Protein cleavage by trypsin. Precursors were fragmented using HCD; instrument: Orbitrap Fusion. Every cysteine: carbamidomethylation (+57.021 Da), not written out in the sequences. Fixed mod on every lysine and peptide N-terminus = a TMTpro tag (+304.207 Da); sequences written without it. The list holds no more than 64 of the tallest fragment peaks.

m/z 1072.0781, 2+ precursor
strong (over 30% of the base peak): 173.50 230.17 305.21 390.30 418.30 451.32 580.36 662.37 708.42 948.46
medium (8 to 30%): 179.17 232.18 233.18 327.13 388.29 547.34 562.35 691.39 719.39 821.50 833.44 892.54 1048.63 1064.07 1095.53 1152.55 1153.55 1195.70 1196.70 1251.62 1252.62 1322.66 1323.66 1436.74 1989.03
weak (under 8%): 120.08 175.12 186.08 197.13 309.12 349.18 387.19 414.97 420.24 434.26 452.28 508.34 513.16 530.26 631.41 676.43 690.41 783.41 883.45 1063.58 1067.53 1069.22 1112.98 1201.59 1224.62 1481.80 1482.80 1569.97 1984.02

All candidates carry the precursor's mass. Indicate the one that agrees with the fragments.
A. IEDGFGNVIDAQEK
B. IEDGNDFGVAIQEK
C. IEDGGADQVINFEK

IEDGNDFGVAIQEK (B). Number of matched b and y ions: 8 for A, 18 for B and 7 for C.

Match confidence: very strong, 99%
Peak labels: y1 at 451.32, b1 at 418.30, cleaved tag at 305.21, a1 at 390.30, b3 at 662.37, b6 at 948.46, y2 at 580.36, y3 at 708.42, b8 isotope at 1153.55, b2 at 547.34, y5 at 892.54, y7 at 1048.63, b10 isotope at 1323.66, b8 at 1152.55, y4 at 821.50, b10 at 1322.66, b9 at 1251.62, y3-NH3 at 691.39, b5 at 833.44, b4 at 719.39, b7 at 1095.53, y8 isotope at 1196.70, y2-H2O at 562.35, y8 at 1195.70, y3-H2O at 690.41, y11 isotope at 1482.80, imm F at 120.08, y11 at 1481.80, a7 at 1067.53